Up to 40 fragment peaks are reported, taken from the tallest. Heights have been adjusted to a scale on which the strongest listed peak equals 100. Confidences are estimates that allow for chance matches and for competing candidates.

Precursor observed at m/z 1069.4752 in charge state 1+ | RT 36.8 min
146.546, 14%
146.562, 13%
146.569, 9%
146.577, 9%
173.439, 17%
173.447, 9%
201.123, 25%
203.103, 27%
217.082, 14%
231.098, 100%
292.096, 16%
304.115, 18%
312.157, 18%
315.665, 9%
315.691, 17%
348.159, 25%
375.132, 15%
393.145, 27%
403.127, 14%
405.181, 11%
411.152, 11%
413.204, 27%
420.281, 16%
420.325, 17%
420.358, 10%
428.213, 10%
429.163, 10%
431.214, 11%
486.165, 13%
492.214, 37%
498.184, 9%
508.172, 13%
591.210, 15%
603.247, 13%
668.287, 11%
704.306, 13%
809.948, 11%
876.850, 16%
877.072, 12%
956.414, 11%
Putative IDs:
#1 TEISESGM(+15.99)TV - 90%
Theoretical neutral mass: 1068.4645 Da | Species: Homo sapiens | Neutral mass: 1068.468 Da
Ions assigned:
201.123	y2-H2O+
203.103	a2+
231.098	b2+
292.096	SGM(+15.99) internal
304.115	SES internal
348.159	y3-H2O+
393.145	SGM(+15.99)T internal
405.181	y4-H2O+
431.214	b4+
492.214	y5-H2O+
704.306	b7+

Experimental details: Species of origin: Homo sapiens. Protease digestion: not performed. MS used: Orbitrap Fusion.